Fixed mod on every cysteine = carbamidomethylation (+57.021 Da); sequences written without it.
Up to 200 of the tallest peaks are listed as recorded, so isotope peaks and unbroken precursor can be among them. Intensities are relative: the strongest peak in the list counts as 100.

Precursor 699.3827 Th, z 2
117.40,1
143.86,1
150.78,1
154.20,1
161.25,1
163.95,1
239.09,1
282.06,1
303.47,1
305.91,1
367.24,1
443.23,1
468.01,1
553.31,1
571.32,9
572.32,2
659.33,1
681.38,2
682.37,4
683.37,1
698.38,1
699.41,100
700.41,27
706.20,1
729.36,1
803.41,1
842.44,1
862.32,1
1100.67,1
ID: VGSQAIIKADHMK [90%]
PTMs: none; Molecular formula: C60H104N18O18S; Calculated mass: 1396.7497 Da; Precursor error: +0.8 ppm; Intensity explained: 1%; Cleavages seen: 3 of 12; Protein's organism: Bacillus atrophaeus; Order not shown by the fragments: V1-A5, K8-K13
Explained peaks: 729.36 [y(6)]; 842.44 [y(7)]; 443.23 [b(5)]

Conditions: The sample material stems from Bacillus atrophaeus ATCC 9372. Conditions of this sample: strain: ATCC 9372; material: spores; extract: SDS-PAGE single band, trypsin digest. Digestion: trypsin. Source instrument: Q Exactive HF.